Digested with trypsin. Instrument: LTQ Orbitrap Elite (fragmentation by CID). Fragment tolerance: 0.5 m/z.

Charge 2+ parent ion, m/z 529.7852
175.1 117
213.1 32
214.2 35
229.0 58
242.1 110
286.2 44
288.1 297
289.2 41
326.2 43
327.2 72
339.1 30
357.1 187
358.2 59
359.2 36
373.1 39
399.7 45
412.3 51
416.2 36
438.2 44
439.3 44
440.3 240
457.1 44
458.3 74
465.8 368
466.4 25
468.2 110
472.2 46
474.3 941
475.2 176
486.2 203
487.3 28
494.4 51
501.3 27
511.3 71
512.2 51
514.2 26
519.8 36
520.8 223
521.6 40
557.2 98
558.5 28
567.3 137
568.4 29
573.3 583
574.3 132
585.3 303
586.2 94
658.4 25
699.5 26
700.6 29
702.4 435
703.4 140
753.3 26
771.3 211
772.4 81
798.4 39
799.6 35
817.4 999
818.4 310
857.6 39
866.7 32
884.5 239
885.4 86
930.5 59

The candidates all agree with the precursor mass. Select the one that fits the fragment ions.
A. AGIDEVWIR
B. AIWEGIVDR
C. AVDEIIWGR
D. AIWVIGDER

Select A (AGIDEVWIR). Series b and y, matched ions: 15 for A, 4 for B, 4 for C and 3 for D.

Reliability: 0.99
Labelled peaks: 175.1: y1; 288.1: y2; 474.3: y3; 573.3: y4; 702.4: y5; 817.4: y6; 930.5: y7; 465.8: y7^2+; 494.4: y8^2+; 242.1: b3; 357.1: b4; 486.2: b5; 585.3: b6; 771.3: b7; 884.5: b8; 339.1: b4-H2O; 468.2: b5-H2O; 567.3: b6-H2O; 753.3: b7-H2O; 214.2: a3; 557.2: a6; 520.8: precursor-H2O^2+; 358.2: b4 isotope; 475.2: y3 isotope; 487.3: b5 isotope; 568.4: b6-H2O isotope; 574.3: y4 isotope; 586.2: b6 isotope; 703.4: y5 isotope; 772.4: b7 isotope; 818.4: y6 isotope; 885.4: b8 isotope